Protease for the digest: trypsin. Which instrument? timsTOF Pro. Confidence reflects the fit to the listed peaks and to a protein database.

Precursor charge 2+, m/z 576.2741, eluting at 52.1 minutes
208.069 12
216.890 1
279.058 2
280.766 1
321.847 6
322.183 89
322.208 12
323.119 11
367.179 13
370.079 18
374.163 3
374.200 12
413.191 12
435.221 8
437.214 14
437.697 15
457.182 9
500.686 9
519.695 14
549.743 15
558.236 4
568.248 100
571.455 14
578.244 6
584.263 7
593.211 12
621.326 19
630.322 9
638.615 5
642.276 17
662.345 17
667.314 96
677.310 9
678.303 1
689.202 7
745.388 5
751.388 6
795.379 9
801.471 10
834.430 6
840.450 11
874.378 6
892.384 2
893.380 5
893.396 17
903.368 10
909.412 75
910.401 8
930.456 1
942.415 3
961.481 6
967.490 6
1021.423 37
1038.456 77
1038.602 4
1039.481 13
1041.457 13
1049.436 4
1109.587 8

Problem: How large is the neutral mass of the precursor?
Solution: Neutral mass: 1150.534 Da; formula: (m/z − 1.00728) × 2.

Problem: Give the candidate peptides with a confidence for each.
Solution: IENQVMDFR - 0.99

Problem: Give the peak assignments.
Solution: [(322.183, "y2"), (437.214, "y3"), (568.248, "y4"), (667.314, "y5"), (795.379, "y6"), (909.412, "y7"), (1038.456, "y8"), (892.384, "y7-NH3"), (1021.423, "y8-NH3")]